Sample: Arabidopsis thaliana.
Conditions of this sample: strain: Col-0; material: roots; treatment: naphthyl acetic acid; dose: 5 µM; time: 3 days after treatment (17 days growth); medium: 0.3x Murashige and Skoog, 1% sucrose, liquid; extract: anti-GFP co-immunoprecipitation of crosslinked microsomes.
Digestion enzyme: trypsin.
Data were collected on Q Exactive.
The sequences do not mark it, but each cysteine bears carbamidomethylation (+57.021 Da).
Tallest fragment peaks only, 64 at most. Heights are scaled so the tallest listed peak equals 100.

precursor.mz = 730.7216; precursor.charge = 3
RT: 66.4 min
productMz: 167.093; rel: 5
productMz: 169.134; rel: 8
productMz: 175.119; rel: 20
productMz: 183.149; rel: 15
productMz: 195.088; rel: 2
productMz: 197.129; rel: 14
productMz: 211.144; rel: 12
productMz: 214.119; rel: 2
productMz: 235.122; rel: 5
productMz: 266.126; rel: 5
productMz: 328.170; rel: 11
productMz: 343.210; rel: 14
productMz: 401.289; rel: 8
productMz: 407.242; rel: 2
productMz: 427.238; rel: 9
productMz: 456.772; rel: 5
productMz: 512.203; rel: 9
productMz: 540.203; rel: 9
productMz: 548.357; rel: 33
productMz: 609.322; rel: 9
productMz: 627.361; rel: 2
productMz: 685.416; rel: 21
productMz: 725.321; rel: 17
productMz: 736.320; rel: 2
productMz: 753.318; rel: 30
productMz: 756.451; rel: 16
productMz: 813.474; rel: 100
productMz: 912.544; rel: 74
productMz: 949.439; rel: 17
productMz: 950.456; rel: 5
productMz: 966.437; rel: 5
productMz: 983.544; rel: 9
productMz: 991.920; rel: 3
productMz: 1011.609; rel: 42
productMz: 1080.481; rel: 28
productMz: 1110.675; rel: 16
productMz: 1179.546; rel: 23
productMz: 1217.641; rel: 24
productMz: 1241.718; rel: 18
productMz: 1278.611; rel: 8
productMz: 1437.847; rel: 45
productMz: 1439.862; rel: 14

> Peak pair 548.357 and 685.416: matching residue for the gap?
Spacing 137.059 -> histidine (H), residue mass 137.059.

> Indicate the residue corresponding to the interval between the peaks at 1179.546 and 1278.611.
gap=99.065; residue=valine (V); residue mass=99.068

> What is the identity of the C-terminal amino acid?
Arginine [R].

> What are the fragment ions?
y1 175.12
y3 401.29
y4 548.36
y5 685.42
y5++ 343.21
y6 756.45
y7 813.47
y7++ 407.24
y8 912.54
y8++ 456.77
y9 1011.61
y10 1110.68
y11 1241.72
y13 1437.85
b3 214.12
b8 753.32
b10 949.44
b11 1080.48
b12 1179.55
b13 1278.61
a8 725.32
int GH-CO 167.09
int PV-CO 169.13
int GH 195.09
int PV 197.13
int HP 235.12
int GAH 266.13
int PVM 328.17
int PVMV 427.24

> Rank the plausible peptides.
GGVDTEGHPVMVVVGAHFLLR [0.99]